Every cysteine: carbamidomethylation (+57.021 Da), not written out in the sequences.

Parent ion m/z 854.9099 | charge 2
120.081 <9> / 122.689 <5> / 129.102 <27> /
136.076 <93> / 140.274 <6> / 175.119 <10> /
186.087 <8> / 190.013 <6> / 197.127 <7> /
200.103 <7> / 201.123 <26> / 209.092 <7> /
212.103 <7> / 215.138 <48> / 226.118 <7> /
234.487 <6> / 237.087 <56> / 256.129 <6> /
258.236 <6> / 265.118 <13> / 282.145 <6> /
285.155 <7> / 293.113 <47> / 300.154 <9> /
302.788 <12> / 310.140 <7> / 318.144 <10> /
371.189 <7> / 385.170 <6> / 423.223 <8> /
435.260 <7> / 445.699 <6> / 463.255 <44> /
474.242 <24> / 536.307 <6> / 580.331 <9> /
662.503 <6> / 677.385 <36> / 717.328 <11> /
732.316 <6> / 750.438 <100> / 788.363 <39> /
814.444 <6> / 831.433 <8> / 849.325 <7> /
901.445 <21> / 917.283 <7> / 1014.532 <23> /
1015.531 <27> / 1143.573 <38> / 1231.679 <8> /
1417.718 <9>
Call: YESSVEIIANEQGNR [0.99]
PTMs: none | Calculated monoisotopic mass: 1707.8064 Da | Measured neutral mass: 1707.805 Da | Order not fixed by the main ion series: Y1-E2, S3-V5, N10-E11, Q12-N14
Fragment assignments:
136.076 Y immonium
175.119 y1+
265.118 a2+
293.113 b2+
474.242 y4+
717.328 y6+
788.363 y7+
901.445 y8+
1014.532 y9+
1015.531 y9+ iso1
1143.573 y10+

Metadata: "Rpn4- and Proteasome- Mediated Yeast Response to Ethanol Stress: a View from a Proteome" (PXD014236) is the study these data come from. The sample is from Saccharomyces cerevisiae. Sample conditions: medium: YPD. enzyme=trypsin. The mass spectrometer was Q Exactive HF.